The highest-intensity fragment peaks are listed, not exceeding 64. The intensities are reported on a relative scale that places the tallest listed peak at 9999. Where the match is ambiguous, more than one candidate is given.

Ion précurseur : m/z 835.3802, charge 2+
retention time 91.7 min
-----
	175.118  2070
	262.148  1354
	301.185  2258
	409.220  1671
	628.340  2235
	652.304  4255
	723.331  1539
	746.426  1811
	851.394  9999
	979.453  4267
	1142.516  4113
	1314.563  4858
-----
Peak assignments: y1 175.118 | y2 262.148 | y3 409.220 | y5 652.304 | y6 723.331 | y8 851.394 | y9 979.453 | y10 1142.516 | y12 1314.563
Candidate sequences:
  LNQGDYQGAANEFSR: 99%
Modified residues: none
Calculated mass: 1668.7492 Da
Precursor mass error: -2.0 ppm
Explained intensity: 84%
Backbone bonds with an ion: 9 of 14
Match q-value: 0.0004
Residues the ladder does not order: L1-Q3, G4-D5, G8-A9, N11-E12

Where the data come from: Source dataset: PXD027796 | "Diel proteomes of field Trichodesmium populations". The sample: organism: Trichodesmium; material: colonies of mixed morphology; setting: open ocean surface, subtropical Atlantic; extract: SDS protein extract, tryptic digest. The digesting enzyme was trypsin. Instrument for these spectra: Q Exactive HF.